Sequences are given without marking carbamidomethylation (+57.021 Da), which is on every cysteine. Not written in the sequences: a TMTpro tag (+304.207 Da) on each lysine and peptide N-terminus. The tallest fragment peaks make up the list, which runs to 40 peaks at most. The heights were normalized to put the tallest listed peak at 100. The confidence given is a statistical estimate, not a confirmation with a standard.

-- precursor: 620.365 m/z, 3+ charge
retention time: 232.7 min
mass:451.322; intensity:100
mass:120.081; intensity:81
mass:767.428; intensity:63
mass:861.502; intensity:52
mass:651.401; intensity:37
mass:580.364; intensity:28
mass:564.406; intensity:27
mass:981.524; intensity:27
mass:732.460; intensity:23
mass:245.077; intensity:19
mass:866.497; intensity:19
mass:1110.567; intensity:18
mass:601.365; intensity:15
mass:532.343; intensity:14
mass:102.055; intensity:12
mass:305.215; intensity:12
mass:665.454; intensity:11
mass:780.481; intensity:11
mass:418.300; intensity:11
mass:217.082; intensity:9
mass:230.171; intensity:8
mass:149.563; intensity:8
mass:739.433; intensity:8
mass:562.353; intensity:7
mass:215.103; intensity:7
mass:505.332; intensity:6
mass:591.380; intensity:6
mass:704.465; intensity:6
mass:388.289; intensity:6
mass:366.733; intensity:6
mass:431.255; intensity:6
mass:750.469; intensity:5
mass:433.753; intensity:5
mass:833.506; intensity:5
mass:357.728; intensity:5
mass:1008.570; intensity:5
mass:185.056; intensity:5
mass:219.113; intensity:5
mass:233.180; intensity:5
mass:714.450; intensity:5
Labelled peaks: {"immonium E": 102.055, "immonium F": 120.081, "int(DT)": 217.082, "int(FA)": 219.113, "intact tag": 305.215, "b(1)": 418.300, "y(1)": 451.322, "b(2)": 532.343, "y(2)": 564.406, "a(3)": 591.380, "b(3)-H2O": 601.365, "y(3)": 665.454, "a(4)": 704.465, "b(4)-H2O": 714.450, "b(4)": 732.460, "y(4)": 780.481, "y(5)-H2O": 833.506, "b(5)": 861.502, "b(6)": 1008.570}
Interpretation: LNSIEFADTIK
How sure: 99%
Modified residues: only the fixed ones; Calculated monoisotopic mass: 1858.0697 Da; Backbone bonds with an ion: 9 of 10; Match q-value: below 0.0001; From protein: Transferrin receptor protein 1 (Tfrc, Q62351); Stretches of unproven order: S3-I4

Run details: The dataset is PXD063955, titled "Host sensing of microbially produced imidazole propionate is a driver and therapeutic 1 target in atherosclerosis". In terms of species, the sample is from Mus musculus. The proteins were cleaved with trypsin. Note that the data were acquired on Orbitrap Fusion with HCD fragmentation.